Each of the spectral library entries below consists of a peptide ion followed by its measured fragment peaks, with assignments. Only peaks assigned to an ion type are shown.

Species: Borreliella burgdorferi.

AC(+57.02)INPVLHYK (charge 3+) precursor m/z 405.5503
756.442: 999 = y6
136.076: 987 = imm(Y)
232.076: 873 = b2
560.321: 855 = y4
246.128: 802 = internal-C(+57.02)I-28
86.097: 663 = imm(L/I)
447.236: 624 = y3
251.151: 620 = internal-LH
310.177: 490 = y2
129.102: 462 = y1-18
378.725: 387 = y6^2
459.203: 355 = b4
147.113: 350 = y1
110.071: 348 = imm(H)
204.080: 332 = a2
301.130: 331 = internal-HY
414.215: 298 = internal-LHY
870.485: 280 = y7
447.272: 249 = internal-PVLH
659.389: 238 = y5
133.043: 194 = imm(C(cam))
228.135: 192 = internal-IN
388.166: 176 = internal-C(+57.02)IN
610.337: 174 = internal-PVLHY
130.087: 171 = y1-17
345.160: 144 = b3
274.123: 142 = internal-C(+57.02)I
273.135: 135 = internal-HY-28
223.156: 132 = internal-LH-28
ID confidence: 99%

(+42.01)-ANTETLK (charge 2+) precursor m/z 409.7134
86.097: 999 = imm(L/I)
129.102: 860 = y1-18
147.113: 615 = y1
84.081: 494 = imm(K-17)
74.060: 384 = imm(T)
361.245: 312 = y3
130.086: 306 = y1-17
591.337: 284 = y5
260.197: 257 = y2
84.044: 167 = imm(E-18)
ID confidence: 90%